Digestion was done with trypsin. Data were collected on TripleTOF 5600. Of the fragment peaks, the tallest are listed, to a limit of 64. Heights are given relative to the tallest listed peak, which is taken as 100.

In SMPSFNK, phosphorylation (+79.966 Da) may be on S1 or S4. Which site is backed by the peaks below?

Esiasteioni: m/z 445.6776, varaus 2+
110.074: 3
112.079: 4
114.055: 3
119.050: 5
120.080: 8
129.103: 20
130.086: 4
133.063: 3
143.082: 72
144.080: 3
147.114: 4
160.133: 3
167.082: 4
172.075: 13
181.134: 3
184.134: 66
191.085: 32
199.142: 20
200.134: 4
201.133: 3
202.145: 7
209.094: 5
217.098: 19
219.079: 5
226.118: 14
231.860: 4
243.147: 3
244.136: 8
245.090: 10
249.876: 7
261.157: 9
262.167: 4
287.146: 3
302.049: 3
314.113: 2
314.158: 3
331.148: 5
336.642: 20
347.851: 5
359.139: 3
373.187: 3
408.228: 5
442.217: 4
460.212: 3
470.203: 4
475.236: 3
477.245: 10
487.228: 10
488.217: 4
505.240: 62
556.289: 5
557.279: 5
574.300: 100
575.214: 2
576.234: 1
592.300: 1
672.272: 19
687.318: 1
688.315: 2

The modification is on S4: SMPS(ph)FNK. b2 at 219.079, y5²⁺ at 336.642 and y5 at 672.272 can be explained by S4 but not by S1.

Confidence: firm
Fragment annotation:
  120.08 imm F
  129.10 y1-H2O
  130.09 y1-NH3
  147.11 y1
  191.09 a2
  219.08 b2
  243.15 y2-H2O
  261.16 y2
  336.64 y5²⁺
  408.23 y3
  477.25 y4-H3PO4
  574.30 y5-H3PO4
  575.21 y4
  672.27 y5